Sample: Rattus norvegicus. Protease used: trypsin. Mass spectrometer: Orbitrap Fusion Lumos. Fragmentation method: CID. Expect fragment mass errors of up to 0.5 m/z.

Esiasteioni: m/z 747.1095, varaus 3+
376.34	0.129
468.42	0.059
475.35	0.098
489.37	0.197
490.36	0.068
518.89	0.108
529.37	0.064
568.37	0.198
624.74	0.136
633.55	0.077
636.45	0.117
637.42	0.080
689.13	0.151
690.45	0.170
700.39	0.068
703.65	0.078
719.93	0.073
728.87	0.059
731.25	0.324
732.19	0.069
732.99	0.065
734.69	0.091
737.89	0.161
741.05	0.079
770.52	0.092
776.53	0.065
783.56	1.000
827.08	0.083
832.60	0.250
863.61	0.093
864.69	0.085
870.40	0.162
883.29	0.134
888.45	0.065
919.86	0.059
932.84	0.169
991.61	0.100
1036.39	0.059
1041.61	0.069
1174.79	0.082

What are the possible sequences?
[TMT6plex]-K[TMT6plex]YNATVIQYIGELLR
Posterior probability: 99%

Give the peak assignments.
468.42 -> b_4++; 518.89 -> b_5++; 568.37 -> b_6++; 700.39 -> y_6; 770.52 -> b_9++; 827.08 -> y_14++ or b_10++; 863.61 -> y_7; 991.61 -> y_8

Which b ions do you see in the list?
b4, b5, b6 and b9.